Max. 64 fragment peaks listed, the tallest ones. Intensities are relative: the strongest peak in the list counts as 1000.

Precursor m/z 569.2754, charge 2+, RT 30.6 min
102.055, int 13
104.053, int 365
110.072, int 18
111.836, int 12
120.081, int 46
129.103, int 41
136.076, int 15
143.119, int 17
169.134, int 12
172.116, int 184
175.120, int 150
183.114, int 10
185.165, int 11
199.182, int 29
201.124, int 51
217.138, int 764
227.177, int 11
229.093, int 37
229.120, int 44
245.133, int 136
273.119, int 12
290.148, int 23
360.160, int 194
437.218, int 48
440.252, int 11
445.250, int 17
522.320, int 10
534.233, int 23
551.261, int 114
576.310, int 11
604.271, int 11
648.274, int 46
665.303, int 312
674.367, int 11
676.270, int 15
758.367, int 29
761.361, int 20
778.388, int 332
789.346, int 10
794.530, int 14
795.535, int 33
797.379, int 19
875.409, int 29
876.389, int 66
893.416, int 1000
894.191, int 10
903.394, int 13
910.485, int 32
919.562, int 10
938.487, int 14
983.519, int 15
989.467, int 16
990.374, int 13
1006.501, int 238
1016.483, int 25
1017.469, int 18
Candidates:
- MLDLNNFDR, firm, 99%
PTMs: none; Monoisotopic mass: 1136.5284 Da; Precursor mass error: +6.9 ppm; Matched intensity: 85%; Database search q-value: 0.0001; Measured neutral mass: 1136.536 Da; Residues whose order the peaks leave open: none
Peak labels: 104.05 is imm(M); 120.08 is imm(F); 175.12 is y1; 201.12 is internal LD-CO; 217.14 is a2; 229.09 is internal NN; 229.12 is internal LD; 245.13 is b2; 273.12 is y2-NH3; 290.15 is y2; 360.16 is b3; 437.22 is y3; 534.23 is y4-NH3; 551.26 is y4; 648.27 is y5-NH3; 665.30 is y5; 761.36 is y6-NH3; 778.39 is y6; 875.41 is y7-H2O; 876.39 is y7-NH3; 893.42 is y7; 989.47 is y8-NH3; 1006.50 is y8

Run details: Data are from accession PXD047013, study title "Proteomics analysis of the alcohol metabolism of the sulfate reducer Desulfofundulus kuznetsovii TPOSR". Taxon: Desulfofundulus sp. TPOSR. Experimental condition: strain: TPOSR (DSM 110707); genome: GCF_011393055.1; material: cells; treatment: lactate (20 mM) as electron donor; time: mid-exponential phase. The digesting enzyme was trypsin. MS instrument: Orbitrap Exploris 480 | fragmentation: HCD.